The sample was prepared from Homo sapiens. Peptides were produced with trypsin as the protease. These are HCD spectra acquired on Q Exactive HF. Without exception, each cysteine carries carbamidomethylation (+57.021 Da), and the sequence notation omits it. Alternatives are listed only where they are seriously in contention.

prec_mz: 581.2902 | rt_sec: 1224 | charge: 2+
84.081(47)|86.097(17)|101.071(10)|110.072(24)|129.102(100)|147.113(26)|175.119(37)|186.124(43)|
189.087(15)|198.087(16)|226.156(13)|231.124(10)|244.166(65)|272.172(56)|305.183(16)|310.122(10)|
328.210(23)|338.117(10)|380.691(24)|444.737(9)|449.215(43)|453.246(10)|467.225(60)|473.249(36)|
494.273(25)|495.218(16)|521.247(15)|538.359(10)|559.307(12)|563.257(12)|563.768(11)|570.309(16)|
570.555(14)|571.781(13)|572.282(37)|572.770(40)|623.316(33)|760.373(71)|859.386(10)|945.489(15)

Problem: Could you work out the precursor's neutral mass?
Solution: The value is 1160.566 Da, the product of (m/z − 1.00728) and 2.

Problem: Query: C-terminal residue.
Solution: It is arginine (R).

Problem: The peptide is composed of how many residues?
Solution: It contains 10 residues.

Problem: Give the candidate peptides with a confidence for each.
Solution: SEGKHEGVYR
Confidence in the match: confident

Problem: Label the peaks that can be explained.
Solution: 175.119: y1+, 494.273: y4+, 623.316: y5+, 760.373: y6+, 380.691: y6++, 444.737: y7++, 945.489: y8+, 473.249: y8++, 521.247: b5-H2O+, 189.087: a2+, 572.282: parent-H2O++, 572.770: parent-NH3++, 84.081: immonium K-NH3, 110.072: immonium H

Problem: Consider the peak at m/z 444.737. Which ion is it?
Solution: You are looking at y7++ at m/z 444.737, which corresponds to the last 7 residues (KHEGVYR), charge 2+.

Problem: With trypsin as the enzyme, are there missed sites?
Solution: Total missed: 1 (after K4).

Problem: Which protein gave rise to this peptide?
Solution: Tudor domain-containing protein 3 (TDRD3, Q9H7E2), residues 182 to 191.